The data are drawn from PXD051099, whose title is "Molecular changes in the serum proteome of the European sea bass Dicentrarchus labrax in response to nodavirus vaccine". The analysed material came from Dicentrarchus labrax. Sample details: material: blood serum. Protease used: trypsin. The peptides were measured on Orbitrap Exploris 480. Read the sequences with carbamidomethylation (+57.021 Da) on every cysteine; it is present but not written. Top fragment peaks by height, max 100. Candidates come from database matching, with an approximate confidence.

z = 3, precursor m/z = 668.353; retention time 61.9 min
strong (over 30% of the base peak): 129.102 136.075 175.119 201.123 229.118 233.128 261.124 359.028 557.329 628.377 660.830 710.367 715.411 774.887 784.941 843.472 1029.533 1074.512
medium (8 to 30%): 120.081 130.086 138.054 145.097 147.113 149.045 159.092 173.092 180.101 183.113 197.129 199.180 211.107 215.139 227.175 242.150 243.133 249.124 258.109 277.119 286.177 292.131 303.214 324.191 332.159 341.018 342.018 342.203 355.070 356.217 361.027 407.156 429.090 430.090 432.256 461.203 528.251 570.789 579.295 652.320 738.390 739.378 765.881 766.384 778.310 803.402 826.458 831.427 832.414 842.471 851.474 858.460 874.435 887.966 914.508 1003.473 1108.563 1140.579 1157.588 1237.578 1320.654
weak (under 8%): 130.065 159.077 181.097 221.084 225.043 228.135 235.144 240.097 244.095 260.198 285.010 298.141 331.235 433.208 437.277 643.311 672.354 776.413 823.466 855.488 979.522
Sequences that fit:
  EVLLEVYQDAQSPVEKR (0.99)
Mods: none
Chemical formula: C88H143N23O30
Protein: Apolipoprotein Ba (apoba, A0A8C4DSJ0)
Organism: Dicentrarchus labrax
Measured neutral mass: 2002.037 Da
Identified fragments:
136.075	Imm-Y
175.119	y1
197.129	int PV
199.180	int LL-CO
201.123	a2
211.107	b2-H2O
215.139	int LE-CO
227.175	int LL
229.118	b2
243.133	int LE
244.095	int QD
292.131	int YQ
303.214	y2
324.191	b3-H2O
342.203	b3
356.217	int LLE
407.156	int YQD
432.256	y3
437.277	b4-H2O
570.789	y10-NH3++
579.295	y10++
628.377	y5
652.320	y11-NH3++
660.830	y11++
710.367	y12++
715.411	y6
765.881	y13-H2O++
774.887	y13++
831.427	y14++
843.472	y7
887.966	y15++
914.508	y8
1029.533	y9
1157.588	y10
1320.654	y11